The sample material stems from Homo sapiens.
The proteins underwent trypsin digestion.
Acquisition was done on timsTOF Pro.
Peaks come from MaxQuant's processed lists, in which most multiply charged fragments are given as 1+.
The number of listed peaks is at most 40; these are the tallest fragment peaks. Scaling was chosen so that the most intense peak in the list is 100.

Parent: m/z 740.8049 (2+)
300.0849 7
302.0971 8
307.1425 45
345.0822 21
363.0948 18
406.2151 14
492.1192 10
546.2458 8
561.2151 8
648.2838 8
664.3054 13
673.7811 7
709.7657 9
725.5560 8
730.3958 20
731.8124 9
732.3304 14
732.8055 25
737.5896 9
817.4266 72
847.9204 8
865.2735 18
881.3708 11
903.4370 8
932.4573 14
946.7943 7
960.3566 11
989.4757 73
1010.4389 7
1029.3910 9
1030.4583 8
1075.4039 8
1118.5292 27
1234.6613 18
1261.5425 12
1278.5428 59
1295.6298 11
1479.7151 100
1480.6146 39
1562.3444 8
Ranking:
- DSC(cam)Q(deam)GDSGGPLVC(cam)K [99%]
Mods: carbamidomethylation on C3, deamidation on Q4 and carbamidomethylation on C13
Molecular formula: C57H93N17O25S2
Calculated monoisotopic mass: 1479.5970 Da
Error: -1.2 ppm
Explained intensity: 58%
Bond coverage: 9 of 13
Measured neutral mass: 1479.595 Da
Labelled peaks: y2 307.1425, y3 406.2151, y7 730.3958, y8 817.4266, y9 932.4573, y10 989.4757, y11 1118.5292, y12 1278.5428, b3 363.0948, b9 865.2735, b11 1075.4039, y12-NH3 1261.5425, b3-H2O 345.0822, parent-H2O++ 731.8124, parent 1480.6146, int(Q(deam)GD) 302.0971